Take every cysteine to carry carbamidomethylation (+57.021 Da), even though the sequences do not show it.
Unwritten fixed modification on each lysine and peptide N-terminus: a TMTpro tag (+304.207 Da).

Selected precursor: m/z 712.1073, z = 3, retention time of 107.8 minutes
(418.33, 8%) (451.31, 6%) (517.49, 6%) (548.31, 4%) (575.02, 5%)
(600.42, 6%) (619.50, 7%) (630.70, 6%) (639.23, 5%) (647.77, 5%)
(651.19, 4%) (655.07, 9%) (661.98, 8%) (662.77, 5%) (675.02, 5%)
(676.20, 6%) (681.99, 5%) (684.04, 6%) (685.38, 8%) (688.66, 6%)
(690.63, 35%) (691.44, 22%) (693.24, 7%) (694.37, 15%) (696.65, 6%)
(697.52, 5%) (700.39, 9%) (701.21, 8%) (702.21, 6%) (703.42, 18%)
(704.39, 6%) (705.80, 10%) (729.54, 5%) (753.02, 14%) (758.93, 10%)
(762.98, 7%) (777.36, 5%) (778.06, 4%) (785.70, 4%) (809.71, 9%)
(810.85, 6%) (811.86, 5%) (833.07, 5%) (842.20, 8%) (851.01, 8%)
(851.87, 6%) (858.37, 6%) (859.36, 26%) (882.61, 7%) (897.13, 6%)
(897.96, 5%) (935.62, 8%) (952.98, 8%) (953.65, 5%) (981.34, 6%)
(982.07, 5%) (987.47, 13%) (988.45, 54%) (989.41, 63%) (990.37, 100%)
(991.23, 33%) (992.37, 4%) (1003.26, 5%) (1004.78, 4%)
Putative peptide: IVLVQSVRPGGAAMK
Chance of being right: 0.98
Also possible: none in contention
Modified residues: only the fixed ones
Molecular formula: C83[13C]14H170N22[15N]4O24S
Mass error: +2.2 ppm
Cleavages seen: 7 of 14
Source protein: Rho guanine nucleotide exchange factor 11 (ARHGEF11, O15085)
Organism: Homo sapiens
Measured neutral mass: 2133.300 Da
Stretches of unproven order: Q5-R8, P9-G11, A12-M14
Assigned peaks:
| m/z | ion |
|---|---|
| 859.36 | y14++ |
| 703.42 | y11++ |
| 694.37 | y11-H2O++ |
| 753.02 | y12++ |
| 705.80 | b11++ |
| 809.71 | y13++ |
| 935.62 | y7 |
| 418.33 | b1 |
| 451.31 | y1 |
| 517.49 | b2 |
| 729.54 | b4 |

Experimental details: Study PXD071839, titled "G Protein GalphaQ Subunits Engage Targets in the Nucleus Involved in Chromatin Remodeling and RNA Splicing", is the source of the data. Material from Homo sapiens was analysed. Sample details: strain: HEK293A; material: cells; extract: streptavidin pulldown of biotinylated proteins; multiplexed conditions: Galphaq(Q209L)-TurboID, Galphaq(wild type)-TurboID, TurboID-CaaX control. The proteins were cleaved with trypsin. Instrument: Orbitrap Fusion, CID. Low-resolution MS/MS; allow 0.5 m/z on fragment masses.